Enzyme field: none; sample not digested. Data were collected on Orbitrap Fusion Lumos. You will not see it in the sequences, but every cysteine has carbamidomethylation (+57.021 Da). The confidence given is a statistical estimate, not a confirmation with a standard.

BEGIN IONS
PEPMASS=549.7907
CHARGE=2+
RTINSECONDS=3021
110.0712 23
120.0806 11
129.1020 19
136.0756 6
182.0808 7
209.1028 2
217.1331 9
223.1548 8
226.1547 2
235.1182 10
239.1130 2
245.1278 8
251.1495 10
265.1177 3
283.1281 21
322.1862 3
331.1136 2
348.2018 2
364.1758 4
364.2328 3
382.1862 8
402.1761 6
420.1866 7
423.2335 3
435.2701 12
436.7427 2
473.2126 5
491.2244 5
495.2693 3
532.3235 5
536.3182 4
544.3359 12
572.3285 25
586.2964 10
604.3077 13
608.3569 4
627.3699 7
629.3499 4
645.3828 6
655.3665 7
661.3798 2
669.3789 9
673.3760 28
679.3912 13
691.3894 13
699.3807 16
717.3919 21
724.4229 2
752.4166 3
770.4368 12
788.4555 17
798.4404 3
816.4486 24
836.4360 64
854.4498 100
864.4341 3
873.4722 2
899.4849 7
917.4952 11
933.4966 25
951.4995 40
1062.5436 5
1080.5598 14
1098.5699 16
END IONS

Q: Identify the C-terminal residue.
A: Tyrosine [Y].

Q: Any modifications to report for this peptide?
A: None to report.

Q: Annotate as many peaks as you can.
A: 110.0712 imm(H); 120.0806 imm(F); 136.0756 imm(Y); 182.0808 y1; 209.1028 int(AH); 217.1331 a2; 223.1548 int(HL-28); 235.1182 int(PH); 239.1130 int(HT); 245.1278 b2; 251.1495 int(HL); 265.1177 y2-18; 283.1281 y2; 322.1862 int(LAH); 348.2018 int(PHL); 364.1758 b3-18; 364.2328 int(HLL); 382.1862 b3; 402.1761 y3-18; 420.1866 y3; 423.2335 int(LAHT); 435.2701 int(HLLA); 473.2126 y4-18; 491.2244 y4; 495.2693 b4; 532.3235 int(PHLLA); 586.2964 y5-18; 604.3077 y5; 608.3569 b5; 661.3798 b6-18; 669.3789 int(PHLLAH); 679.3912 b6; 699.3807 y6-18; 717.3919 y6; 788.4555 a7; 798.4404 b7-18; 816.4486 b7; 836.4360 y7-18; 854.4498 y7; 899.4849 b8-18; 917.4952 b8; 933.4966 y8-18; 951.4995 y8; 1098.5699 precursor

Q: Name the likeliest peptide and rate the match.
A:
1. FPHLLAHTY - 99%

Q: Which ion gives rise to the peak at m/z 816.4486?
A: It is b7 at m/z 816.4486: the first 7 residues (FPHLLAH), charge 1+.

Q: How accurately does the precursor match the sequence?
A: The calculated m/z is 549.7902, so the error is +0.9 ppm.

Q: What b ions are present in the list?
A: b2, b3, b4, b5, b6, b7 and b8.

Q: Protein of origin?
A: Serine/threonine-protein kinase/endoribonuclease IRE1 (ERN1, O75460, Homo sapiens), residues 937 to 945.